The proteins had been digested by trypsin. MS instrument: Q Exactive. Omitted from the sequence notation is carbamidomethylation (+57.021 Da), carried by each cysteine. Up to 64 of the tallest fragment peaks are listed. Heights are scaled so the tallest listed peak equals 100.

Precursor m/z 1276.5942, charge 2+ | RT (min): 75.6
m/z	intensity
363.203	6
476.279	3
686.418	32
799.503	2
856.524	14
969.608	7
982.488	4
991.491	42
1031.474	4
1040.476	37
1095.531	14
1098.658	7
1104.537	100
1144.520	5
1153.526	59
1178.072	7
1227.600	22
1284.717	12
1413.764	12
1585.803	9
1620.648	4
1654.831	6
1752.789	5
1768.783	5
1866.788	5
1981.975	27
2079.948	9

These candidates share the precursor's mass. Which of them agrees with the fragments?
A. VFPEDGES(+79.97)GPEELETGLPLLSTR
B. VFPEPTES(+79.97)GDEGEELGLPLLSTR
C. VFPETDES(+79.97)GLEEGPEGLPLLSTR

The answer is B. Matched b and y ion counts: 9 for A, 14 for B and 9 for C.

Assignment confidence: 0.90
Other contenders: VFPEPT(+79.97)ESGDEGEELGLPLLSTR (0.10)
Peak annotations (best match): 363.20: y3, 476.28: y4, 686.42: y6, 799.50: y7, 856.52: y8, 969.61: y9, 991.49: y19-H3PO4^2, 1031.47: y19-H2O^2, 1040.48: y19^2, 1098.66: y10, 1104.54: y21-H3PO4^2, 1144.52: y21-H2O^2, 1153.53: y21^2, 1178.07: y22-H3PO4^2, 1227.60: p-H3PO4^2, 1284.72: y12, 1413.76: y13, 1585.80: y15, 1654.83: y16-H3PO4, 1752.79: y16, 1768.78: b17-H3PO4, 1981.98: y19-H3PO4, 2079.95: y19